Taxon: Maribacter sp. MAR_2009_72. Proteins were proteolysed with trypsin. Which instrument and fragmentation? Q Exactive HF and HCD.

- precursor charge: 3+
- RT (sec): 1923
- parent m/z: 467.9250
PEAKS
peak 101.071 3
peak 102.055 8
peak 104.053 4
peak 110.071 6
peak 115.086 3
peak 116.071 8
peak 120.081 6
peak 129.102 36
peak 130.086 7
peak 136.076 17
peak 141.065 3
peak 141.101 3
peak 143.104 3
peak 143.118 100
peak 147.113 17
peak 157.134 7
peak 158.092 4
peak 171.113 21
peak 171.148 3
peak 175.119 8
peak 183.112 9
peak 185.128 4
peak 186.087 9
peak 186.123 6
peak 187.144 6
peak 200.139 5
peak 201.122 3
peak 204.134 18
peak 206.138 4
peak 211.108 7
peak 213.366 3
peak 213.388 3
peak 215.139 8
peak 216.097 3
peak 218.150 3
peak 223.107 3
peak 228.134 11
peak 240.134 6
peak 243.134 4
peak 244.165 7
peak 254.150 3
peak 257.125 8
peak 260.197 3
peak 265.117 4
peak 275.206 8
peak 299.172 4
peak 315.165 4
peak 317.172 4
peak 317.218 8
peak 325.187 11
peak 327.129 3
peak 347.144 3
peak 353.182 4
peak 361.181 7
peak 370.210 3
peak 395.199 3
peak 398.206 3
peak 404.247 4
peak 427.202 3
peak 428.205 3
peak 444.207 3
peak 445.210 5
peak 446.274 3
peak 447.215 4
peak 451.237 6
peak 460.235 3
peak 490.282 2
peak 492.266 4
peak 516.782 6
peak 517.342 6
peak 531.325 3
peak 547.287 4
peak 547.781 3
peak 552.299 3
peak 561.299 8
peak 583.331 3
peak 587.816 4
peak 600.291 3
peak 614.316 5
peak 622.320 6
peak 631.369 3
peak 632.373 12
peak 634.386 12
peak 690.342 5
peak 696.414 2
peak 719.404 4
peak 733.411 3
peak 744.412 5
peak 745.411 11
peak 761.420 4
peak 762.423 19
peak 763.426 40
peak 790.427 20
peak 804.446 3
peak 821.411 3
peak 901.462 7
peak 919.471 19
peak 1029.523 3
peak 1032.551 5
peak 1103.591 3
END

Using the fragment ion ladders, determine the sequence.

Precursor m/z 467.9250, charge 3+, neutral mass 1400.753 Da.

y ions in order from the C-terminus, measured from water plus a proton (19.018):
y1 147.113: +128.095 = K
y2 275.206: +128.093 = K
y3 404.247: +129.041 = E
y4 517.342: +113.095 = L/I
y5 632.373: +115.031 = D
y6 733.411: +101.038 = T
y7 790.427: +57.016 = G
y8 919.471: +129.044 = E
y9 1032.551: +113.080 = L/I
y10 1103.591: +71.040 = A
Remainder from the last y ion to MH+: 298.17 = a stretch that the mass alone does not identify

The b ions, taken from the N-terminus, build up from a proton (1.007):
b2 228.134: +227.127 = possibly A + R, or L/I + N, or Q + V (order not shown)
b3 299.172: +71.038 = A
b4 370.210: +71.038 = A

Partial sequence: [227.127]AALEGTDLEKK. Mass does not tell L from I, so L stands for either.

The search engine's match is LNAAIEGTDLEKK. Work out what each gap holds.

- LN: calculated 227.127, observed 227.127
The peptide's calculated mass is 1400.751 Da.

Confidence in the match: near certain, 99%
Fragment ions: 102.055 -> E immonium, 129.102 -> y1-H2O, 130.086 -> y1-NH3, 147.113 -> y1, 200.139 -> a2, 211.108 -> b2-NH3, 228.134 -> b2, 257.125 -> internal-NAA, 275.206 -> y2, 299.172 -> b3, 353.182 -> b4-NH3, 370.210 -> b4, 404.247 -> y3, 451.237 -> y8-H2O++, 460.235 -> y8++, 516.782 -> y9++, 517.342 -> y4, 552.299 -> y10++, 587.816 -> y11++, 632.373 -> y5, 733.411 -> y6, 790.427 -> y7, 901.462 -> y8-H2O, 919.471 -> y8, 1032.551 -> y9, 1103.591 -> y10